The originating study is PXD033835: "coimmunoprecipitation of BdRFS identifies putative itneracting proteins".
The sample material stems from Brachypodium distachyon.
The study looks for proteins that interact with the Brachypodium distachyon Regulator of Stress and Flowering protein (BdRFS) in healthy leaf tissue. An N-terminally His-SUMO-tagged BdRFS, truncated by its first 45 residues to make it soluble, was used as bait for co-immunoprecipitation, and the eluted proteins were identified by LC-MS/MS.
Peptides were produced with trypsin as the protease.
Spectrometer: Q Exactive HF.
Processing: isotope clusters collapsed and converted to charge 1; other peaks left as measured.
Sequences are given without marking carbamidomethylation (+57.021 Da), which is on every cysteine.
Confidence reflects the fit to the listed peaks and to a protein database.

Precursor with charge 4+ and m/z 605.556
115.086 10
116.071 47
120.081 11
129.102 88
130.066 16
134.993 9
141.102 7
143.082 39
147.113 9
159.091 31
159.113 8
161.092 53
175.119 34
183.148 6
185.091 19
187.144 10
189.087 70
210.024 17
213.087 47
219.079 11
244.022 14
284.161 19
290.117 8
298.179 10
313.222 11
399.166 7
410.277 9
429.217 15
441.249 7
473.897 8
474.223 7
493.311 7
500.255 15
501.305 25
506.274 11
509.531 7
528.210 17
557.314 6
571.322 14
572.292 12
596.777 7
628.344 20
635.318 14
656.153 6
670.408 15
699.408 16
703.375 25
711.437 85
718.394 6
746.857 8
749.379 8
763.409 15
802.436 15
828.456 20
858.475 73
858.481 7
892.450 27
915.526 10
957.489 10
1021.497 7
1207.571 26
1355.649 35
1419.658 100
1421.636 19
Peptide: STIKAPLM(+15.99)AAPDWEEKEM(+15.99)ALR
Confidence: 0.99
Mods: oxidation on M8 and oxidation on M18; Share of listed intensity explained: 65%; Source protein: Uncharacterized protein (LOC100827723, I1IQE0); Residues: 151-171; Observed mass: 2418.195 Da
Fragment matches:
115.086 int AA-28
143.082 int AA
159.091 W immonium
161.092 a2
175.119 y1
185.091 int PD-28
189.087 b2
213.087 int PD
219.079 int M(+15.99)A
284.161 b3-18
290.117 int M(+15.99)AA
313.222 int IKA
399.166 int PDW
410.277 int IKAP
429.217 int APLM(+15.99)
473.897 y11^3+
500.255 int PLM(+15.99)AA
501.305 b5
506.274 y4
528.210 int PDWE
571.322 y5-64
635.318 y5
711.437 b7
763.409 y6
828.456 y7-64
858.475 b8
892.450 y7
1021.497 y8
1207.571 y9
1355.649 y11-64
1419.658 y11